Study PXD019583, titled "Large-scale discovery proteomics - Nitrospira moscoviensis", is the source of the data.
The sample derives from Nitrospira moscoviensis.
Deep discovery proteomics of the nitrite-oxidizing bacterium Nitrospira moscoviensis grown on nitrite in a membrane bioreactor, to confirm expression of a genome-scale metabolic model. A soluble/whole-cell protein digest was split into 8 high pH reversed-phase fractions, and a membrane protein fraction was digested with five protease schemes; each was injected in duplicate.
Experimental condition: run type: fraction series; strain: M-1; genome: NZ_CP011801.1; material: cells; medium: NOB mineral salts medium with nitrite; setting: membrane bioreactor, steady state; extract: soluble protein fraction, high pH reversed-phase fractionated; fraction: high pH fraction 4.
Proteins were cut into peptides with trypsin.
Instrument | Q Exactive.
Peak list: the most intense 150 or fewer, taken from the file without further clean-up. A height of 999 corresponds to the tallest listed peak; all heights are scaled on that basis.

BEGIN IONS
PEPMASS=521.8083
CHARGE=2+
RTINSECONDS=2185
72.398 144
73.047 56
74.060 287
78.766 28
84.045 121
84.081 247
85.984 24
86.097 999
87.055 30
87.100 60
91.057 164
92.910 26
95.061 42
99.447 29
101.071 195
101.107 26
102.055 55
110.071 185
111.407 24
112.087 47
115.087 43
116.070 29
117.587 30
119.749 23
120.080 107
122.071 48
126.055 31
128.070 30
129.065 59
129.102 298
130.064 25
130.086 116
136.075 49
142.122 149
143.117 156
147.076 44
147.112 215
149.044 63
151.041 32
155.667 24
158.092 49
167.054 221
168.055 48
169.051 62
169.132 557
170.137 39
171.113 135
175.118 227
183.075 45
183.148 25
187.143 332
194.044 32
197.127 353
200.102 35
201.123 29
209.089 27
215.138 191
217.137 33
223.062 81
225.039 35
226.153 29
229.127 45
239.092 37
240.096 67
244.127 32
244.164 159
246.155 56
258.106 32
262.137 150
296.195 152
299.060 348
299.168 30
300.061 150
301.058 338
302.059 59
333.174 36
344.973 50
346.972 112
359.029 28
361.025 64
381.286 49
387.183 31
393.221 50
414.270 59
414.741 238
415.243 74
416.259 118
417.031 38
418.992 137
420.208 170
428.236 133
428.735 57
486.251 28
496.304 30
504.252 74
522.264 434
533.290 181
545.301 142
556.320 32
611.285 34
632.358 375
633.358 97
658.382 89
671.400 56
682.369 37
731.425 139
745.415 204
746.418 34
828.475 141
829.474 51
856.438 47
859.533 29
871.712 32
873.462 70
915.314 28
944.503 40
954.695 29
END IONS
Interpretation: ITPVVLSADK (99%)
Molecular formula: C47H83N11O15
Calculated mass: 1041.6070 Da
Precursor mass error: -4.8 ppm
Explained intensity: 40%
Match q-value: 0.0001
Protein: histidine kinase (NITMOv2_2894, A0A0K2GEB0)
Residues: 157-166
Observed mass: 1041.602 Da
Order not fixed by the main ion series: I1-T2
Matched peaks: y1 (147.112); y2 (262.137); y3 (333.174); y4 (420.208); y5 (533.290); y6 (632.358); y7 (731.425); y8 (828.475); y8++ (414.741); b2 (215.138); y1-H2O (129.102); y1-NH3 (130.086); y2-H2O (244.127); b2-H2O (197.127); a2 (187.143); PVV internal (296.195); LSAD internal (387.183); imm T (74.060); imm K-NH3 (84.081); imm L/I (86.097); imm K (101.107); imm L/I iso1 (87.100); y8++ iso1 (415.243); y6 iso1 (633.358); y8 iso1 (829.474)